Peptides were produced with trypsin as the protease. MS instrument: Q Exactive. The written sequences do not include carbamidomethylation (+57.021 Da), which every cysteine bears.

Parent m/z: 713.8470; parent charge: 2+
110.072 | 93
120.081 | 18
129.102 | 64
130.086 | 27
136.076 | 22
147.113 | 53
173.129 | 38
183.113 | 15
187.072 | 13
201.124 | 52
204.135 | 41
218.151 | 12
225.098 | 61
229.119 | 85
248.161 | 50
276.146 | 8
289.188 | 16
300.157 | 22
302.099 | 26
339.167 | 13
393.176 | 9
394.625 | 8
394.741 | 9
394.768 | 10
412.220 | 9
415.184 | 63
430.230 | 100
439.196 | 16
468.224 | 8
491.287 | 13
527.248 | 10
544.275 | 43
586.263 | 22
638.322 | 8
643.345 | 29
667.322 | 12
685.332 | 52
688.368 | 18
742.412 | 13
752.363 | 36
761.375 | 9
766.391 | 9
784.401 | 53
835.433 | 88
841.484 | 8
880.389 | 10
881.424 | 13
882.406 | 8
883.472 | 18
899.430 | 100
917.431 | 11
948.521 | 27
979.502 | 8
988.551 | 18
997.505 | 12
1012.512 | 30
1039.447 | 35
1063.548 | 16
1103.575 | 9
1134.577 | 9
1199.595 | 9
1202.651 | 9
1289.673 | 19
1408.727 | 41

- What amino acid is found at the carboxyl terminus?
  K, lysine.

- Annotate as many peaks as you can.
  147.113 (y1 +K); 248.161 (y2 +T); 491.287 (y4 +KD); 638.322 (y5 +M[Oxidation]); 752.363 (y6 +N); 899.430 (y7 +F); 1012.512 (y8 +I); 229.119 (b2 +LD); 300.157 (b3 +A); 415.184 (b4 +D); 129.102 (y1-H2O); 130.086 (y1-NH3); 688.368 (y6-CH4SO); 835.433 (y7-CH4SO); 881.424 (y7-H2O); 882.406 (y7-NH3); 948.521 (y8-CH4SO); 1063.548 (y9-CH4SO); 1134.577 (y10-CH4SO); 201.124 (a2); 302.099 (internal-DAD); 120.081 (imm F)

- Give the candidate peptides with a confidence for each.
  1. LDADIFNM[Oxidation]KDTK (prob. 99%)
Apparently also in the isolation window: HSVDFVVVNPEGK (2+, m/z 713.87): 204.135 (y2); 225.098 (b2); 430.230 (y4); 439.196 (b4); 544.275 (y5); 586.263 (b5); 643.345 (y6); 685.332 (b6); 742.412 (y7); 784.401 (b7); 841.484 (y8); 883.472 (b8); 988.551 (y9); 1103.575 (y10); 1202.651 (y11); 1289.673 (y12)